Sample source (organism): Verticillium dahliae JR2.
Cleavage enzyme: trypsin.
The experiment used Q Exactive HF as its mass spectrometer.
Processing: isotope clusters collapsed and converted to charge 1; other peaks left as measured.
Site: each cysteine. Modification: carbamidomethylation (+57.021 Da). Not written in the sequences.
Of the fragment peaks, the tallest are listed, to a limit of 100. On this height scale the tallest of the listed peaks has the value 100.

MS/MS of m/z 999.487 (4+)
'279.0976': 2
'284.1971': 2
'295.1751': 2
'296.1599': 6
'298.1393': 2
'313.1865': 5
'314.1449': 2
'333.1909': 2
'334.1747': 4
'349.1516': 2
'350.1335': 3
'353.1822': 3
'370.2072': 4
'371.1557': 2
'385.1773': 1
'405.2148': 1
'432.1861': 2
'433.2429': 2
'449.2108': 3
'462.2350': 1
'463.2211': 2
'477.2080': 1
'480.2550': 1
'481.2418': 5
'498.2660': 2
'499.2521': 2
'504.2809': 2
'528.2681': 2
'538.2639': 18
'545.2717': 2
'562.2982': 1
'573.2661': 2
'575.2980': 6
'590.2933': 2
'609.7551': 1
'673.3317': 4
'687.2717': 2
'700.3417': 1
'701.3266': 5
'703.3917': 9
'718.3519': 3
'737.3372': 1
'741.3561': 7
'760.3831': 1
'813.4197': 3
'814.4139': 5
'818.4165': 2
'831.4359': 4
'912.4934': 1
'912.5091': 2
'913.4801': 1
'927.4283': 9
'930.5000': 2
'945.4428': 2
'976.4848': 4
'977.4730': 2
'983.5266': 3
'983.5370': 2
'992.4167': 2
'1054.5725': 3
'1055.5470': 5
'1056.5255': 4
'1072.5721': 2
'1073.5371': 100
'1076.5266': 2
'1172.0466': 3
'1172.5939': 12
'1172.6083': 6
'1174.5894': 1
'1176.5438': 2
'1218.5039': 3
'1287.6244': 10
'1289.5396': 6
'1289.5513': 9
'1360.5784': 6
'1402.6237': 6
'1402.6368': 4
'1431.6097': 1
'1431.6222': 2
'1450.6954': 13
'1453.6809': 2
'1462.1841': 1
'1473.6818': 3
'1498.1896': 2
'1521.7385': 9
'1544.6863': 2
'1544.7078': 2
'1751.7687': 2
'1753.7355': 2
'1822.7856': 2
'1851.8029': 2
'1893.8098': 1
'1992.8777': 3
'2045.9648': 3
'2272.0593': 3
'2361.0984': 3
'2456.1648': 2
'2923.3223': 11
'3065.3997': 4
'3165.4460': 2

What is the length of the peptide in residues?
The peptide is 38 residues long.

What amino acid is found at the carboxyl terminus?
K (lysine).

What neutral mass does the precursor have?
3993.919 Da; that is (m/z − 1.00728) times 4.

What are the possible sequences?
- QIAGQGYIVAAPSSYHDFTGPEALAYDVPGTDKGNAWK [99%]

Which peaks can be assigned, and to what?
333.1909 y2
575.2980 y5
703.3917 y6
818.4165 y7
976.4848 y9
1073.5371 y10
1172.6083 y11
1287.6244 y12
1450.6954 y13
1521.7385 y14
1176.5438 y22++
2923.3223 y27
1462.1841 y27++
3065.3997 y29
313.1865 b3
370.2072 b4
498.2660 b5
718.3519 b7
831.4359 b8
930.5000 b9
1072.5721 b11
2361.0984 b23
1056.5255 y10-NH3
528.2681 y10-H2O++
1453.6809 y27-NH3++
295.1751 b3-H2O
296.1599 b3-NH3
353.1822 b4-NH3
480.2550 b5-H2O
481.2418 b5-NH3
538.2639 b6-NH3
700.3417 b7-H2O
701.3266 b7-NH3
813.4197 b8-H2O
814.4139 b8-NH3
912.4934 b9-H2O
913.4801 b9-NH3
983.5266 b10-H2O
1054.5725 b11-H2O
1055.5470 b11-NH3
2045.9648 b20-H2O
2272.0593 b22-H2O
1172.0466 b23-H2O++
2456.1648 b24-H2O
279.0976 internal YD
284.1971 internal IVA
298.1393 internal PEA
314.1449 internal AGQG
334.1747 internal GYI
349.1516 internal QGY
350.1335 internal AYD
371.1557 internal PGTD
433.2429 internal GYIV
462.2350 internal QGYI
463.2211 internal LAYD
499.2521 internal PGTDK
687.2717 internal PSSYHD

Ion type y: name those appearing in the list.
y2, y5, y6, y7, y9, y10, y11, y12, y13, y14, y22, y27 and y29.